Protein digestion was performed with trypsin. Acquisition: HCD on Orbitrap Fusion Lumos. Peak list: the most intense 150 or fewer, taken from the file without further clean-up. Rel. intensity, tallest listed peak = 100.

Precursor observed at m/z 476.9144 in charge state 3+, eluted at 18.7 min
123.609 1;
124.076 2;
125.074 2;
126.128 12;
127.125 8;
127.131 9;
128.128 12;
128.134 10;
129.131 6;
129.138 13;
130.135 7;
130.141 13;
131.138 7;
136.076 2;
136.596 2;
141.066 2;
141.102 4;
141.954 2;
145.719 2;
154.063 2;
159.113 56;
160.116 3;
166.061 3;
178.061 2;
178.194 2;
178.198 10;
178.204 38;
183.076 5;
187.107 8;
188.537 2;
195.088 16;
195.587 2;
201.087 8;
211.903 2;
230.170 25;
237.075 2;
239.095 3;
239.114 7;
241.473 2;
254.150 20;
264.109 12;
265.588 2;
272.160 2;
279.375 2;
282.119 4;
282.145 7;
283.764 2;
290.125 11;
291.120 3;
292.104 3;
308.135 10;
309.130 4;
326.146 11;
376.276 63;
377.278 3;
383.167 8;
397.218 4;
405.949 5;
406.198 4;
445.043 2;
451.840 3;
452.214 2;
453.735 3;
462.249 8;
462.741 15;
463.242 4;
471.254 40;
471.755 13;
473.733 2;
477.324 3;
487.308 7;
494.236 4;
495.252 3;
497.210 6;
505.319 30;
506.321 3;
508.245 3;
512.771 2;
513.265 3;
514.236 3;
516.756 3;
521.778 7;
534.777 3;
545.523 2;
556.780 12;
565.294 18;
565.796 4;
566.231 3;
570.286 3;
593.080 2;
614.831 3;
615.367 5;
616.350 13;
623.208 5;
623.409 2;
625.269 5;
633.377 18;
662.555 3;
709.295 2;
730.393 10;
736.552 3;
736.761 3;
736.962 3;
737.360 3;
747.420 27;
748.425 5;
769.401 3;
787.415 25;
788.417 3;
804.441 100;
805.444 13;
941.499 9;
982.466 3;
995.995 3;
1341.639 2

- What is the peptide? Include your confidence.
  (ac)-ASVSTHGNQEK(tmt)
Match confidence: almost certain

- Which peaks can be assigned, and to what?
  126.128: reporter, 127.125: reporter, 127.131: reporter, 128.128: reporter, 128.134: reporter, 129.131: reporter, 129.138: reporter, 130.135: reporter, 130.141: reporter, 131.138: reporter, 159.113: SV-CO internal, 160.116: SV-CO internal M+1, 183.076: b2-H2O, 187.107: SV internal, 195.088: HG internal, 201.087: b2, 230.170: intact tag, 239.114: TH internal, 272.160: a3, 282.145: b3-H2O, 308.135: STH-H2O internal, 309.130: HGN internal, 326.146: STH internal, 376.276: y1, 377.278: y1 M+1, 383.167: STHG internal, 462.249: y6-H2O^2, 462.741: y6-NH3^2, 463.242: y6-NH3^2 M+1, 471.254: y6^2, 471.755: y6^2 M+1, 487.308: y2-H2O, 505.319: y2, 506.321: y2 M+1, 512.771: y7-H2O^2, 513.265: y7-NH3^2, 521.778: y7^2, 556.780: y8-NH3^2, 565.294: y8^2, 565.796: y8^2 M+1, 614.831: y9^2, 615.367: y3-H2O, 616.350: y3-NH3, 633.377: y3, 730.393: y4-NH3, 747.420: y4, 748.425: y4 M+1, 787.415: y5-NH3, 788.417: y5-NH3 M+1, 804.441: y5, 805.444: y5 M+1, 941.499: y6

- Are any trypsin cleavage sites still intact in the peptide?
  Missed sites: 0.

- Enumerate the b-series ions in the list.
  b2.

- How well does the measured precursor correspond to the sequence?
  We calculate m/z 476.9142, so the error is +0.4 ppm.

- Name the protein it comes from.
  OCIA domain-containing protein 2 (Ociad2, Q9D8W7), residues 2 to 12.